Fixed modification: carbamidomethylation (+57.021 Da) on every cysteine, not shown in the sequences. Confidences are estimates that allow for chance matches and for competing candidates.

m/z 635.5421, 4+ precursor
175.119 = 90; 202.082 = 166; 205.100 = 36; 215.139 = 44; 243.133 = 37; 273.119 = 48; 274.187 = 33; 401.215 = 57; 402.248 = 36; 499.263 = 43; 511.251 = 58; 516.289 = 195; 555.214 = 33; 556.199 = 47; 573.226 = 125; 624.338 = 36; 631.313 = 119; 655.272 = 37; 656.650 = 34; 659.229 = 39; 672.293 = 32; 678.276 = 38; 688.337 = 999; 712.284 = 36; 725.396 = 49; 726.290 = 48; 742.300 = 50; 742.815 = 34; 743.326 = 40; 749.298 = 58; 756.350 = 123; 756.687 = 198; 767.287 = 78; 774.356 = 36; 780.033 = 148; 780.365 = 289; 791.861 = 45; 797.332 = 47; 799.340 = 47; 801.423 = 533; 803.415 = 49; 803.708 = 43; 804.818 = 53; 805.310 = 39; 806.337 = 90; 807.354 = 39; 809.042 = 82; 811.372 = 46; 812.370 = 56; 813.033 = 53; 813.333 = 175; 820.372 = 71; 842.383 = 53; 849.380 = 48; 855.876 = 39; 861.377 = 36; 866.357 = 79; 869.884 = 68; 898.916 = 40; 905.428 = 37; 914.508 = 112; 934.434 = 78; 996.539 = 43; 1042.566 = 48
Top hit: NSAGNEVAVTCEVQQLLGDNQVR with a calcium ion in place of two protons (+37.947 Da); the site is not settled, probability 0.90
Protein: ATP synthase subunit beta (atpD, P26527) | Position in protein: 43-65 | Taxon: Synechocystis sp. | Precursor neutral mass: 2538.139 Da
Fragment ions: y6 at 688.34; y7 at 801.42; y4 at 516.29; b2 at 202.08; b6 at 573.23; y5 at 631.31; y8 at 914.51; y1 at 175.12; y16 2+ at 934.43; y7 2+ at 401.22; y14 2+ at 849.38; b3 at 273.12; y9 at 1042.57; b6-NH3 at 556.20; y4-NH3 at 499.26; b8 at 743.33; y15 2+ at 898.92; b7-NH3 at 655.27; y3 at 402.25; y2 at 274.19; b6-H2O at 555.21; b7 at 672.29

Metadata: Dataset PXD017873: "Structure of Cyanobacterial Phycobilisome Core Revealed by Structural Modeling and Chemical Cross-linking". Sample: Synechocystis sp. PCC 6803 substr. GT-S. Experimental condition: treatment: BS3 chemical cross-linking. Protein digestion was performed with trypsin. The mass spectrometer was Q Exactive HF.